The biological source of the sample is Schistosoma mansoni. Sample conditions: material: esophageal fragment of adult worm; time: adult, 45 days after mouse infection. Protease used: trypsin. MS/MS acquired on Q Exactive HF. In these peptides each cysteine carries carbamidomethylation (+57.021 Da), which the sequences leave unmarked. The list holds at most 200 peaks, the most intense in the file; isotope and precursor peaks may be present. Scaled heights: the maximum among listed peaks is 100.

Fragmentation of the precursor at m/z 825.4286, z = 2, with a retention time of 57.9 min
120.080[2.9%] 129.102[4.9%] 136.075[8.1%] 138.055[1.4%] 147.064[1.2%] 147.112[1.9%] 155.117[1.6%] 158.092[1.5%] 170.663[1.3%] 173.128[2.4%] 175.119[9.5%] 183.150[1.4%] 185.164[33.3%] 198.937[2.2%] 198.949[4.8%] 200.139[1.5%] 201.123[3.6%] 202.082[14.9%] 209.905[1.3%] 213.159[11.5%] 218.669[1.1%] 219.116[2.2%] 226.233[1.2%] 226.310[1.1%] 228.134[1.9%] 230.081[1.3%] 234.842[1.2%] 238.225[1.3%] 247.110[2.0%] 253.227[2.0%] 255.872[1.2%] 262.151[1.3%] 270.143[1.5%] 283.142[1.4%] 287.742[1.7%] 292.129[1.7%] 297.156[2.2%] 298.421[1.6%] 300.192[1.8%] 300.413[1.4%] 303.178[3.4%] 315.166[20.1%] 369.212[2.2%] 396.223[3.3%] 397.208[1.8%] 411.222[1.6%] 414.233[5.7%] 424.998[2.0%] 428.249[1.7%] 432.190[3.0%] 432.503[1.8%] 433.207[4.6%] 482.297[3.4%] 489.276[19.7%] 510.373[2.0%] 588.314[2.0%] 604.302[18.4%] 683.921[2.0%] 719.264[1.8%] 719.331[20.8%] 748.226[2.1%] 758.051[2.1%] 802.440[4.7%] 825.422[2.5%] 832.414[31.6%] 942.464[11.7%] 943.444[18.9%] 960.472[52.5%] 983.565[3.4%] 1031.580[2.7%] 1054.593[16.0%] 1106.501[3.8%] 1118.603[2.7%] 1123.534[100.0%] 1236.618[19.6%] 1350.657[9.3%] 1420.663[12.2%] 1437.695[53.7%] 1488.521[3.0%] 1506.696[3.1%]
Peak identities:
y1: 175.119
y2: 262.151
y4: 489.276
y5: 604.302
y6: 719.331
y7: 832.414
y8: 960.472
y9: 1123.534
y10: 1236.618
y11: 1350.657
y12: 1437.695
b2: 213.159
b3: 300.192
b4: 414.233
y1-NH3: 158.092
y8-H2O: 942.464
y8-NH3: 943.444
y9-NH3: 1106.501
y12-NH3: 1420.663
b4-H2O: 396.223
b4-NH3: 397.208
a2: 185.164
parent(2+): 825.422
internal IS-CO: 173.128
internal NL-CO: 200.139
internal IS: 201.123
internal SN: 202.082
internal NL: 228.134
internal YQ: 292.129
internal ISN-H2O: 297.156
internal ISN: 315.166
internal ISNL: 428.249
immonium Y: 136.075
Likeliest peptide: VISNLYQLDDNLSR [confident, 99%]
Chemical formula: C71H116N20O25
Theoretical neutral mass: 1648.8420 Da
Error: +0.4 ppm
Share of listed intensity explained: 81%
Bond coverage: 11 of 13
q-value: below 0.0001
Protein: Putative malic enzyme (A0A3Q0KMA4)
Taxon: Schistosoma mansoni
Measured neutral mass: 1648.843 Da